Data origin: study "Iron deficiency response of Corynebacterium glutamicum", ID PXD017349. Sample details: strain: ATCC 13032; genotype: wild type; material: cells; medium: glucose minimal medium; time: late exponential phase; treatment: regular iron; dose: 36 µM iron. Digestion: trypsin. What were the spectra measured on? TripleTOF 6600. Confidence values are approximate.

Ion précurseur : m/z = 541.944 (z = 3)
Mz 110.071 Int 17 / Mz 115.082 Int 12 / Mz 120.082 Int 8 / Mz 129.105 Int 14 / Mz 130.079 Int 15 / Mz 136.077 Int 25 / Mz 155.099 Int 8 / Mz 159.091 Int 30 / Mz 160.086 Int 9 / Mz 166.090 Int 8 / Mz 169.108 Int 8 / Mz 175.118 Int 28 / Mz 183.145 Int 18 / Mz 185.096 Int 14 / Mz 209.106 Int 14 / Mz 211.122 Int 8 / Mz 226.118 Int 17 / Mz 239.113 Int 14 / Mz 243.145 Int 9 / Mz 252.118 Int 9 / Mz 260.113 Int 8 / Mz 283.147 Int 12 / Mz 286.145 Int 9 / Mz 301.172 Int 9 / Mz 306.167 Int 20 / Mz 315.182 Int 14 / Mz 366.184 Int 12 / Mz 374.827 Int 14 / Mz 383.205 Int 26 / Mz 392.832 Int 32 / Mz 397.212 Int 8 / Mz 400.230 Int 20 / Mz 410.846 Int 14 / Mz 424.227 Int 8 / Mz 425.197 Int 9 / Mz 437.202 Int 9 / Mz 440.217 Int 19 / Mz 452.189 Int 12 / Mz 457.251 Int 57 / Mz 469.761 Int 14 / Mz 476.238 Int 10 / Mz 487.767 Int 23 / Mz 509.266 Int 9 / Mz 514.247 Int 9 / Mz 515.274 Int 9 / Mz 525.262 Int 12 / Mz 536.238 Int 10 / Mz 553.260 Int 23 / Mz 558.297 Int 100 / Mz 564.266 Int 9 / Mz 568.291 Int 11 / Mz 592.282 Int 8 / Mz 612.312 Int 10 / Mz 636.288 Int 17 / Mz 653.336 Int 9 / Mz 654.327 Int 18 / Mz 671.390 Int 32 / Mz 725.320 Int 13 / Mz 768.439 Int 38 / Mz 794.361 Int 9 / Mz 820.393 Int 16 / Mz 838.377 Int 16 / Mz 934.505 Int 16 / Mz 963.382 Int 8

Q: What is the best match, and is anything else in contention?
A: TGWAHTTTPLTGPQR, 0.99

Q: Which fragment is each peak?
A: 175.118 is y1 | 400.230 is y3 | 457.251 is y4 | 558.297 is y5 | 671.390 is y6 | 768.439 is y7 | 553.260 is b5 | 383.205 is y3-NH3 | 440.217 is y4-NH3 | 636.288 is b6-H2O | 838.377 is b8-H2O | 226.118 is int(PQ) | 239.113 is int(HT) | 110.071 is H immonium | 159.091 is W immonium

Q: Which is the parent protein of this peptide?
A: beta-fructofuranosidase (Cgl2643, Q8NMD5), residues 55 to 69.

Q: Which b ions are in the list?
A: b5.

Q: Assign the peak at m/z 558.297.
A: It is y5 at m/z 558.297: the last 5 residues (TGPQR), charge 1+.